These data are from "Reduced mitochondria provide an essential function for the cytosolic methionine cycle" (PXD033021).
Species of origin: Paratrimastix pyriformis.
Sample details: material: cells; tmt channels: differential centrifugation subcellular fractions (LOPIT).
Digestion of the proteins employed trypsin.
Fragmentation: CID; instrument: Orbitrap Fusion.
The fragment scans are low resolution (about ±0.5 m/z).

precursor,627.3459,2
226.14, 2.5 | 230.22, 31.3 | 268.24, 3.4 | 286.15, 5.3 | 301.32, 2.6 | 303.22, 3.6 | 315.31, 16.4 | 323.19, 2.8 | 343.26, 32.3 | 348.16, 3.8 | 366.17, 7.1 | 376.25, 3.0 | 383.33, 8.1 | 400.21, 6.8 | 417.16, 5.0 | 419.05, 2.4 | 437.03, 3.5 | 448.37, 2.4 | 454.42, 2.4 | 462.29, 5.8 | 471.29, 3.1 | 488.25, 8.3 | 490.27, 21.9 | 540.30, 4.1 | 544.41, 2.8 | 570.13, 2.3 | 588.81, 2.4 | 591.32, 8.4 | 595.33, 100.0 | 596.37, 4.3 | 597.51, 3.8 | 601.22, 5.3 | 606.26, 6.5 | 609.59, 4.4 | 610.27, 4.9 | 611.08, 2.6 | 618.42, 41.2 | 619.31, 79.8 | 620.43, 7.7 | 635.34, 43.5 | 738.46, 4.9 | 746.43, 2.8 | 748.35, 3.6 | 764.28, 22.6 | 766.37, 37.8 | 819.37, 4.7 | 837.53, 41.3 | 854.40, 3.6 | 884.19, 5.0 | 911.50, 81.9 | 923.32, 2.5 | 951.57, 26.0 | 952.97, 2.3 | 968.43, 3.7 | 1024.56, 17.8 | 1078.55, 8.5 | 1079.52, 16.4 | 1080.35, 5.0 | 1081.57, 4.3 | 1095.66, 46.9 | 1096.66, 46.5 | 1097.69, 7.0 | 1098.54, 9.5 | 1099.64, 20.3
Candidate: [TMT6plex]-LFEFANQR [99%]
PTMs: a TMT 6/10/11-plex tag on the N-terminus; Molecular formula: C55[13C]4H89N14[15N]O15; Calculated mass: 1252.6767 Da; Mass error: +0.4 ppm; Explained intensity: 57%; Backbone bonds with an ion: 7 of 7; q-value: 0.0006; Neutral mass: 1252.677 Da
Explained peaks:
226.14, 2.5 <?> | 230.22, 31.3 <?> | 268.24, 3.4 <?> | 286.15, 5.3 <y2-NH3> | 301.32, 2.6 <?> | 303.22, 3.6 <y2> | 315.31, 16.4 <a1> | 323.19, 2.8 <?> | 343.26, 32.3 <b1> | 348.16, 3.8 <?> | 366.17, 7.1 <?> | 376.25, 3.0 <?> | 383.33, 8.1 <?> | 400.21, 6.8 <y3-NH3> | 417.16, 5.0 <y3> | 419.05, 2.4 <?> | 437.03, 3.5 <?> | 448.37, 2.4 <?> | 454.42, 2.4 <?> | 462.29, 5.8 <a2> | 471.29, 3.1 <y4-NH3> | 488.25, 8.3 <y4> | 490.27, 21.9 <b2> | 540.30, 4.1 <?> | 544.41, 2.8 <?> | 570.13, 2.3 <?> | 588.81, 2.4 <?> | 591.32, 8.4 <a3> | 595.33, 100.0 <?> | 596.37, 4.3 <?> | 597.51, 3.8 <?> | 601.22, 5.3 <?> | 606.26, 6.5 <?> | 609.59, 4.4 <?> | 610.27, 4.9 <?> | 611.08, 2.6 <?> | 618.42, 41.2 <precursor-H2O(2+)> | 619.31, 79.8 <b3> | 620.43, 7.7 <b3 13C> | 635.34, 43.5 <y5> | 738.46, 4.9 <a4> | 746.43, 2.8 <y6-H2O> | 748.35, 3.6 <b4-H2O> | 764.28, 22.6 <y6> | 766.37, 37.8 <b4> | 819.37, 4.7 <b5-H2O> | 837.53, 41.3 <b5> | 854.40, 3.6 <?> | 884.19, 5.0 <?> | 911.50, 81.9 <y7> | 923.32, 2.5 <?> | 951.57, 26.0 <b6> | 952.97, 2.3 <?> | 968.43, 3.7 <?> | 1024.56, 17.8 <?> | 1078.55, 8.5 <?> | 1079.52, 16.4 <b7> | 1080.35, 5.0 <b7 13C> | 1081.57, 4.3 <?> | 1095.66, 46.9 <?> | 1096.66, 46.5 <?> | 1097.69, 7.0 <?> | 1098.54, 9.5 <?> | 1099.64, 20.3 <?>